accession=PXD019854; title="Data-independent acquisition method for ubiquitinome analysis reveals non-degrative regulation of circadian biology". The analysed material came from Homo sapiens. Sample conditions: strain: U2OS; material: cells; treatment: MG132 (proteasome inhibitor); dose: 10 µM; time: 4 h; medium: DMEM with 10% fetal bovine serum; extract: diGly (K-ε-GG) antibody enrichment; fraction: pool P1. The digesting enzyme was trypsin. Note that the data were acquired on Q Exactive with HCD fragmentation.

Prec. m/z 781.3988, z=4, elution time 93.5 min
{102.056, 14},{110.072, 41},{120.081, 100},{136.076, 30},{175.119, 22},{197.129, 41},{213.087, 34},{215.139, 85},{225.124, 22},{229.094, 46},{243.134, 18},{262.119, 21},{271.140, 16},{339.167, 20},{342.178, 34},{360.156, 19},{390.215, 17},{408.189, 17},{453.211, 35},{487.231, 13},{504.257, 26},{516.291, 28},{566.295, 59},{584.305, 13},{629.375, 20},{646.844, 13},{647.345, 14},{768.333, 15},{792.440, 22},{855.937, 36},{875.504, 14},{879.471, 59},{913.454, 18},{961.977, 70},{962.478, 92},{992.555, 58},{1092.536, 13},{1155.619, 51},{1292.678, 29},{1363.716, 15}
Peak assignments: 175.119 (y1); 516.291 (y4); 629.375 (y5); 792.440 (y6); 879.471 (y7); 992.555 (y8); 1155.619 (y9); 1292.678 (y10); 646.844 (y10++); 1363.716 (y11); 855.937 (y14++); 913.454 (y15++); 961.977 (y16++); 1092.536 (y18++); 243.134 (b2); 584.305 (b5); 225.124 (b2-H2O); 339.167 (b3-H2O); 453.211 (b4-H2O); 566.295 (b5-H2O); 102.056 (a1); 215.139 (a2); 213.087 (int PD); 229.094 (int NN); 262.119 (int FN); 342.178 (int LNN); 360.156 (int PDF); 390.215 (int K[GG]F); 504.257 (int K[GG]FN); 110.072 (Imm-H); 120.081 (Imm-F); 136.076 (Imm-Y); 647.345 (y10++ 13C); 962.478 (y16++ 13C)
Best hit: ELNNLLK[GG]FNPDFAEAHYLSYLNNLR, 0.99
Molecular formula: C142H212N38O42
Theoretical neutral mass: 3121.5621 Da
Intensity explained: 91%
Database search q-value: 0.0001
From protein: Anaphase-promoting complex subunit 5 (ANAPC5, Q9UJX4)
Residues: 239-263